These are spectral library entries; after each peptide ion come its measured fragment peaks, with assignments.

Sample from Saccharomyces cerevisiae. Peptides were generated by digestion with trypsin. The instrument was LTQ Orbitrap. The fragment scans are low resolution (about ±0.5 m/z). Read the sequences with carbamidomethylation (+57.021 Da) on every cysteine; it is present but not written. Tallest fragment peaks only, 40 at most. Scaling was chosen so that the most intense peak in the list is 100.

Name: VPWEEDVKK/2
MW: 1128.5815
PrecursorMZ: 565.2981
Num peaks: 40
374.30 11 y3
458.65 10
467.34 19 y7++
488.87 53
493.51 6
506.70 7 y8-H2O++
515.96 100 y8++
519.56 8
520.29 10
521.38 7
528.45 10
529.09 15
529.87 14
533.58 11
534.38 14
534.98 15
538.59 6
540.44 21
542.06 11
542.77 7
543.57 13
544.53 11
545.55 6
546.53 30
547.42 23
549.64 15
550.55 14
551.75 9
552.76 48
555.44 50
556.52 45
557.39 9
634.22 13
732.52 12
747.38 15 y6
756.28 17 b6
790.40 14
903.40 12
933.39 19 y7
983.35 13 b8
How sure: very high

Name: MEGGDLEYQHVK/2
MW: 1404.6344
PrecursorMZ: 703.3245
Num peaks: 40
261.00 9 b2
383.27 10 y3
472.10 10 b5-H2O
490.06 12 b5
573.41 100 y10++
595.00 36
629.02 20
630.36 12 b11++
637.86 16 y11++
649.65 10
664.07 11
666.40 12
667.29 11
671.48 10
672.75 16
673.78 16
674.43 43 y5
675.31 13 y5 isotope
678.55 14
679.67 12
680.59 13
681.84 11
684.54 61
685.43 48
686.18 17
687.86 11
688.68 18
689.65 10
690.61 18
691.27 15
692.14 14
693.54 27
694.55 40 precursor-H2O++
803.39 36 y6
916.44 39 y7
1145.53 47 y10
1160.44 17 b10
1188.47 32
1189.49 18
1259.55 25 b11
How sure: very high

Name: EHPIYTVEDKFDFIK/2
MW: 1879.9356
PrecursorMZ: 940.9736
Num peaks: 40
407.31 4 y3
622.26 3 b5-H2O
772.94 3
797.41 15 y6
798.50 4 y6 isotope
804.40 3
808.16 53 y13++
818.36 3
822.36 3 b7-H2O
859.32 6
867.79 10 b14++ or y14-H2O++
868.51 7
876.66 9 y14++
898.43 32
912.51 6 y7
913.66 3 y7 isotope
922.82 18
923.65 31
924.57 26
932.13 100 precursor-H2O++
999.58 3
1023.50 3 y8-H2O
1041.64 5 y8
1066.44 8 b9-H2O
1067.54 4 b9-H2O isotope
1084.49 4 b9
1139.48 4
1140.46 7 y9
1186.53 3
1241.58 7 y10
1242.49 4 y10 isotope
1404.54 8 y11
1405.70 5 y11 isotope
1456.59 3 b12-H2O
1457.58 4 b12-NH3
1474.61 3 b12
1554.60 5
1555.69 8
1614.75 14 y13
1615.75 8 y13 isotope
How sure: very high